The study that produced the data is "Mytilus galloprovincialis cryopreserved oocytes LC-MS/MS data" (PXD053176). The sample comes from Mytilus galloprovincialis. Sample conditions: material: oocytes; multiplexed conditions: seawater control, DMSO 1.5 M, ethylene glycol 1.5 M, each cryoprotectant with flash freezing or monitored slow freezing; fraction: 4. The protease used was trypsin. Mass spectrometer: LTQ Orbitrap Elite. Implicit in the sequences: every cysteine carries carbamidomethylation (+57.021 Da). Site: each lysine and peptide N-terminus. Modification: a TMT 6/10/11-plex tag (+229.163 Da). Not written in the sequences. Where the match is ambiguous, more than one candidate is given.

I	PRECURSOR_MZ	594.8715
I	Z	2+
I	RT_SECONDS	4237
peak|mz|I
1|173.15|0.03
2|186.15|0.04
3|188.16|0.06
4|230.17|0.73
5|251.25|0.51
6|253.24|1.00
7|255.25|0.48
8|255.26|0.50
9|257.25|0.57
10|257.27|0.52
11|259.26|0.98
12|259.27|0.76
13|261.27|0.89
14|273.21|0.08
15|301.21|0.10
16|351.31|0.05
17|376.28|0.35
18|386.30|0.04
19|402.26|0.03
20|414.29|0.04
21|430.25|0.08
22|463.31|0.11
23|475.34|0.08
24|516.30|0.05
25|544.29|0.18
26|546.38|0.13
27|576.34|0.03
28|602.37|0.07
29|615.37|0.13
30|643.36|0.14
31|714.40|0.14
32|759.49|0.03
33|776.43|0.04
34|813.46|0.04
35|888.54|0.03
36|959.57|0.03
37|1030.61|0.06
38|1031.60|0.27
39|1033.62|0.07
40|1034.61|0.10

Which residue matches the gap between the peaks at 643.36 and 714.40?
Spacing 71.04 -> alanine (A), residue mass 71.04.

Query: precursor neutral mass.
1187.728 Da, obtained as 2 × (m/z − 1.00728).

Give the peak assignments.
[(230.17, "intact tag"), (273.21, "a1"), (301.21, "b1"), (376.28, "y1"), (402.26, "a2"), (430.25, "b2"), (475.34, "y2"), (516.30, "a3"), (544.29, "b3"), (546.38, "y3"), (615.37, "a4"), (643.36, "b4"), (714.40, "b5"), (759.49, "y5"), (813.46, "b6"), (888.54, "y6")]

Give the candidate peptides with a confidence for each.
- AENVAVK - 0.99

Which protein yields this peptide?
Serine/threonine-protein kinase receptor (MGAL_10B078833, A0A8B6F5X5), residues 206 to 212; the same sequence is also encoded elsewhere (other genes: 1).